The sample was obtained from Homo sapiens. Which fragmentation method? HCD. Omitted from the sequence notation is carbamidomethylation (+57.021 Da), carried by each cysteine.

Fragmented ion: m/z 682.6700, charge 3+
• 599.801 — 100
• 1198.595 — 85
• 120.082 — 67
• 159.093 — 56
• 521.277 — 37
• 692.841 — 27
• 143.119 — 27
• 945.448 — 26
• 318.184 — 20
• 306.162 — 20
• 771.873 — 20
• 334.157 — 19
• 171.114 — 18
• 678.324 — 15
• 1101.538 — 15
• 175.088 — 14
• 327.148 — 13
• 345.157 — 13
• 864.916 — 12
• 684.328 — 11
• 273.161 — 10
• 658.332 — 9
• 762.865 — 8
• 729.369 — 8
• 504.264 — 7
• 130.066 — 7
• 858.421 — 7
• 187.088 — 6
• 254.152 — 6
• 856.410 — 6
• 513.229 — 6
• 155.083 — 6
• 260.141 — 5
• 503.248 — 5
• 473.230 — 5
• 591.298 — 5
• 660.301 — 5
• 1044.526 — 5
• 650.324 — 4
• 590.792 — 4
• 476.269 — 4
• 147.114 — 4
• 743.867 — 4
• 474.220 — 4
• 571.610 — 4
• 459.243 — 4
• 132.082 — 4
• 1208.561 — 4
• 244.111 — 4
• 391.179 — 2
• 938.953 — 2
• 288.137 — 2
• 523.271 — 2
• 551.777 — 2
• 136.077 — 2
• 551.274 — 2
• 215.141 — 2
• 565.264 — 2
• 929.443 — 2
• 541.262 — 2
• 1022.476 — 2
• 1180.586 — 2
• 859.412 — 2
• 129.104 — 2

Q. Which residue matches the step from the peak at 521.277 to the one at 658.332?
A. A residue mass of 137.059, that of histidine (H), matches the observed gap of 137.055.

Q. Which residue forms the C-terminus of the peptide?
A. Lysine (K).

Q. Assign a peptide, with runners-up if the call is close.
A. GIFWGTWPGVSEAHPGGYK
Conf.: 0.99

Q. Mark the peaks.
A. 120.082 [immonium F], 129.104 [y_1-18], 136.077 [immonium Y], 143.119 [a_2], 147.114 [y_1], 155.083 [internal PG], 159.093 [immonium W], 171.114 [b_2], 244.111 [internal WG], 254.152 [internal PGV], 260.141 [internal TW-28], 288.137 [internal TW], 306.162 [internal FW-28], 318.184 [b_3], 327.148 [internal WGT-18], 334.157 [internal FW], 345.157 [internal WGT], 391.179 [internal FWG], 473.230 [y_9^2], 476.269 [a_4], 504.264 [b_4], 521.277 [y_5], 541.262 [internal PGVSEA], 551.274 [y_11^2], 551.777 [y_11^2 13C], 590.792 [y_12-18^2], 591.298 [y_12-17^2], 599.801 [y_12^2], 658.332 [y_6], 684.328 [y_13-17^2], 692.841 [y_13^2], 729.369 [y_7], 762.865 [y_15-18^2], 771.873 [y_15^2], 856.410 [y_16-17^2], 858.421 [y_8], 864.916 [y_16^2], 929.443 [y_17-18^2], 945.448 [y_9], 1044.526 [y_10], 1180.586 [y_12-18], 1198.595 [y_12]

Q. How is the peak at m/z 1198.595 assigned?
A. mz=1198.595; ion=y_12; description=the last 12 residues (PGVSEAHPGGYK), charge 1+

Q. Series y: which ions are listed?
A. y1, y5, y6, y7, y8, y9, y10, y11, y12, y13, y15 and y16.